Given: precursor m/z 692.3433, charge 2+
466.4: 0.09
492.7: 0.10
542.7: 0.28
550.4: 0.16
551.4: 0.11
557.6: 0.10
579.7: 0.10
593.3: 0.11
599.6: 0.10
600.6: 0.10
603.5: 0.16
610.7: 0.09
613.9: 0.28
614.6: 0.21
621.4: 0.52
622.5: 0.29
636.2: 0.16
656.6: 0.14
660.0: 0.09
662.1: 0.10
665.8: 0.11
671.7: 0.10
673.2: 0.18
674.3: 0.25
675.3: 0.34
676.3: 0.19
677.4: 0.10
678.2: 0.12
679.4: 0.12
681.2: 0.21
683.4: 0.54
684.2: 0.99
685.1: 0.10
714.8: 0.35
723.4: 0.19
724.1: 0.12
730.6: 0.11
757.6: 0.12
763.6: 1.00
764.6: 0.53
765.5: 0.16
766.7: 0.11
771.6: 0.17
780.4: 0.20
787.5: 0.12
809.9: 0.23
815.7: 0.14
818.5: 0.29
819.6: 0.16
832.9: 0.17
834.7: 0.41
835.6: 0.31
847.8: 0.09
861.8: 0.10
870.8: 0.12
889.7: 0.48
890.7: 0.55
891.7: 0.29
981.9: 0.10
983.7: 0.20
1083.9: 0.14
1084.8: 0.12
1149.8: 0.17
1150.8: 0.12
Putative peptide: AYSDLAPSFGDLK
Confidence: 90%
Theoretical neutral mass: 1382.6718 Da
Bond coverage: 3 of 12
Neutral mass: 1382.672 Da
Interpreted peaks: y7 (763.6) | precursor-H2O++ (683.4) | y7 M+1 (764.6) | b6 (621.4) | y8 (834.7) | y11 (1149.8) | b5 (550.4) | b6-H2O (603.5) | b8-H2O (787.5) | y11 M+1 (1150.8)

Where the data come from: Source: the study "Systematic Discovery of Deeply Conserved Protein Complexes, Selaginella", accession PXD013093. Sampled organism(s): Selaginella moellendorffii. The digest was prepared with trypsin. These spectra were measured on Orbitrap Fusion Lumos. Fragment masses are of low resolution, good to about 0.5 m/z.